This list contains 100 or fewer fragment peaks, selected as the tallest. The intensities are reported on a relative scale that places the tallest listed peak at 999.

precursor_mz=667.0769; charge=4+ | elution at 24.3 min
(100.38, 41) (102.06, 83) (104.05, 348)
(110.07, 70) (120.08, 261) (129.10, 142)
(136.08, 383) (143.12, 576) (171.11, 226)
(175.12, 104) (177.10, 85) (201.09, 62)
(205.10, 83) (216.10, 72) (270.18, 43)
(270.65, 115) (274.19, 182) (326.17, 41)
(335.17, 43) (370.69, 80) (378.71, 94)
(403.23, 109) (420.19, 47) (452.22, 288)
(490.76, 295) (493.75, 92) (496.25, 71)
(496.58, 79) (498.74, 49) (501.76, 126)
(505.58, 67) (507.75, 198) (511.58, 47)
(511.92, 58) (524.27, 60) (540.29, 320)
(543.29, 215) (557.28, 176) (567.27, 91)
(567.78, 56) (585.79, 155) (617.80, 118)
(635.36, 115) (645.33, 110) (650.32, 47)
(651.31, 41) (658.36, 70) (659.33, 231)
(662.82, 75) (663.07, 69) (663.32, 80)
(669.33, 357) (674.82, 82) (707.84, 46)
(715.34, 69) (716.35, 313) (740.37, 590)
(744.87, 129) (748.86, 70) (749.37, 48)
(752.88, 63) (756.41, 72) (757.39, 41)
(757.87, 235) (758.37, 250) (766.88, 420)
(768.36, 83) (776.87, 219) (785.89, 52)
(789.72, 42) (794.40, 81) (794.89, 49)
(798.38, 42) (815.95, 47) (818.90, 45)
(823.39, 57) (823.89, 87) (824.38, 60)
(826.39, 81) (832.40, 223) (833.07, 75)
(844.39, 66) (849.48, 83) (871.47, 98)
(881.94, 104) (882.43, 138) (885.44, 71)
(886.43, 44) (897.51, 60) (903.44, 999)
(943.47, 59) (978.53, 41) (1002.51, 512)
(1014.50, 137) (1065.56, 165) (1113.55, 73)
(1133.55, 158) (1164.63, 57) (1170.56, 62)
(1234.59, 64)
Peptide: GIEKRGDEEVGFNTMVYAEHEVR
ID confidence: 0.99
PTMs: none
Calculated mass: 2664.2602 Da
Intensity explained: 76%
Backbone bonds with an ion: 17 of 22
From protein: 3-isopropylmalate dehydrogenase (leuB, A0A4P6HS71)
Protein positions: 148-170
Precursor neutral mass: 2664.278 Da
Stretches of unproven order: G1-I2, E3-D7
Explained peaks:
- imm E, 102.06
- imm M, 104.05
- imm H, 110.07
- imm F, 120.08
- imm Y, 136.08
- a2, 143.12
- b2, 171.11
- y1, 175.12
- int(GF-CO), 177.10
- int(AE), 201.09
- int(GF), 205.10
- int(NT), 216.10
- y4 2+, 270.65
- y2, 274.19
- y5-H2O 2+, 326.17
- y5 2+, 335.17
- y6 2+, 370.69
- b7 2+, 378.71
- y3, 403.23
- int(GFNT), 420.19
- y7 2+, 452.22
- b9-H2O 2+, 498.74
- y8 2+, 501.76
- b9 2+, 507.75
- b14 3+, 511.58
- b14 3+ iso1, 511.92
- y4, 540.29
- b10 2+, 557.28
- y9 2+, 567.27
- b11 2+, 585.79
- y10 2+, 617.80
- b12-H2O 2+, 650.32
- b12 2+, 659.33
- p-NH3 4+, 662.82
- p-NH3 4+ iso1, 663.07
- p-NH3 4+ iso2, 663.32
- y5, 669.33
- y11 2+, 674.82
- b13-NH3 2+, 707.84
- b13 2+, 716.35
- y6, 740.37
- b7, 756.41
- b14-H2O 2+, 757.87
- b14-NH3 2+, 758.37
- b14 2+, 766.88
- y13-NH3 2+, 768.36
- y13 2+, 776.87
- b15-H2O 2+, 823.39
- b15-H2O 2+ iso1, 823.89
- b15 2+, 832.40
- b16 2+, 881.94
- b16 2+ iso1, 882.43
- b8, 885.44
- y7, 903.44
- y8, 1002.51
- b9, 1014.50
- b10, 1113.55
- y9, 1133.55
- y10, 1234.59
Likely interfering peptide: AVVSETISPIYR, charge 2, m/z 667.87; its peaks: b3 270.18, y5 635.36, y7 849.48, y8 978.53, y9 1065.56, y10 1164.63

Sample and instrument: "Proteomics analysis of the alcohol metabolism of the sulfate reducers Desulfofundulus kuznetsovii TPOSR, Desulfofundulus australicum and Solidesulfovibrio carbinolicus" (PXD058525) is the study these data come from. The protein sample was treated with trypsin for digestion. Mass spectrometer Orbitrap Exploris 480, fragmentation HCD.